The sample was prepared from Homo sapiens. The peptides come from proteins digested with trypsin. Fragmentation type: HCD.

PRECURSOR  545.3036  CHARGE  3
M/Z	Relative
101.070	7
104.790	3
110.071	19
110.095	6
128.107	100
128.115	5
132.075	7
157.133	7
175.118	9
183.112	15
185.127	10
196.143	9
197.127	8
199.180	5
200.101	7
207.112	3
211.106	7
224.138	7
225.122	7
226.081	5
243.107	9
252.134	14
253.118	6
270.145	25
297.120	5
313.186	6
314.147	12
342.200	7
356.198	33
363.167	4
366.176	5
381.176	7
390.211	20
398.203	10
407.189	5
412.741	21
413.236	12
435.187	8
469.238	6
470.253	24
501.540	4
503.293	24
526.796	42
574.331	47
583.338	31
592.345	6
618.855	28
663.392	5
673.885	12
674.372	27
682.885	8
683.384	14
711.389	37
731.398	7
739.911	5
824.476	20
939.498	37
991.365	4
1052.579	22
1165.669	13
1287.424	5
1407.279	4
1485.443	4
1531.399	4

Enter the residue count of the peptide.
A total of 15 residues.

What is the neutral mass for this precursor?
With 1.00728 as the proton mass, (m/z − 1.00728) × 3 = 1632.889 Da.

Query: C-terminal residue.
Arginine, i.e. R.

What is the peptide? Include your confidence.
[Acetyl]-LNQALLDLHALGSAR, confident

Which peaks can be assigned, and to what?
immonium Q = 101.070, immonium H = 110.071, a(1) = 128.107, AL-CO internal = 157.133, y(1) = 175.118, AL internal = 185.127, QA internal = 200.101, NQ internal = 243.107, b(2)-H2O = 252.134, b(2)-NH3 = 253.118, b(2) = 270.145, QAL internal = 313.186, NQA internal = 314.147, LLD internal = 342.200, y(7)²⁺ = 356.198, DLH internal = 366.176, b(3)-NH3 = 381.176, y(4) = 390.211, b(3) = 398.203, y(8)²⁺ = 412.741, ALLD internal = 413.236, b(4) = 469.238, y(9)²⁺ = 470.253, y(5) = 503.293, y(10)²⁺ = 526.796, y(6) = 574.331, y(11)²⁺ = 583.338, y(12)²⁺ = 618.855, y(13)-H2O²⁺ = 673.885, y(13)-NH3²⁺ = 674.372, y(13)²⁺ = 682.885, y(7) = 711.389, y(14)-NH3²⁺ = 731.398, y(14)²⁺ = 739.911, y(8) = 824.476, y(9) = 939.498, y(10) = 1052.579, y(11) = 1165.669

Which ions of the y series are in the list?
y1, y4, y5, y6, y7, y8, y9, y10, y11, y12, y13 and y14.